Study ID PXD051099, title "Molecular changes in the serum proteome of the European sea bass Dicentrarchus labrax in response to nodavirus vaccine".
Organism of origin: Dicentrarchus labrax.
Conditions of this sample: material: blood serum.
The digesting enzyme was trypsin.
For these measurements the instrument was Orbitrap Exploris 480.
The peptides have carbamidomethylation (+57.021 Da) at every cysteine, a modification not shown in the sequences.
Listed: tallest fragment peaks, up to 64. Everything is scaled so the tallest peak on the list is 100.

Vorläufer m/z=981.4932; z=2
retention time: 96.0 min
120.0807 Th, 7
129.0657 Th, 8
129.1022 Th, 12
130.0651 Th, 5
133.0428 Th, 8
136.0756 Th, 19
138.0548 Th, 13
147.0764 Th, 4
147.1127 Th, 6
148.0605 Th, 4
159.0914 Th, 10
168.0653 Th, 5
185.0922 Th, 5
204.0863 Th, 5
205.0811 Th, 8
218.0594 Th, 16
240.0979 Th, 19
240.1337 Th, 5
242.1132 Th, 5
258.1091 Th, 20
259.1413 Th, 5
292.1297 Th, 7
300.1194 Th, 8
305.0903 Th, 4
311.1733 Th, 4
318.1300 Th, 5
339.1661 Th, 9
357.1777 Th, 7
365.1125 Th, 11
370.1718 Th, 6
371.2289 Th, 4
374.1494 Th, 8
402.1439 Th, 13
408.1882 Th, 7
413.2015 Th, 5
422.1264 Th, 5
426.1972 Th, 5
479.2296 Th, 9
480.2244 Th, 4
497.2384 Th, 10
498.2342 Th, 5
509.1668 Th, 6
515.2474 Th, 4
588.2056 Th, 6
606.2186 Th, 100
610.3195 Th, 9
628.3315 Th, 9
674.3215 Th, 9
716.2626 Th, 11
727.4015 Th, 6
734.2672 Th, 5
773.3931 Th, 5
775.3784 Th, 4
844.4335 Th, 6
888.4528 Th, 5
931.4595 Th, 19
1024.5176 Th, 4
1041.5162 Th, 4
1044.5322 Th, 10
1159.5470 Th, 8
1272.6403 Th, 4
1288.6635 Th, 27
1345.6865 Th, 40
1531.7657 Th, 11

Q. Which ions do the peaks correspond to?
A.
120.0807  imm. F
159.0914  imm. W
300.1194  b3-18
318.1300  b3
371.2289  LSAV internal
413.2015  b4-18
674.3215  b6
773.3931  y7
844.4335  y8
931.4595  y9
1044.5322  y10
1288.6635  b12
1345.6865  y13
1531.7657  y14

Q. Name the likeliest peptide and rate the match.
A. ETSLWGPFLSAVNGEQAR [secure, 99%]

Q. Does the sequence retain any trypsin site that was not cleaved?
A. There are none.

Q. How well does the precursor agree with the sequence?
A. Calc. m/z 981.4894, error +3.8 ppm.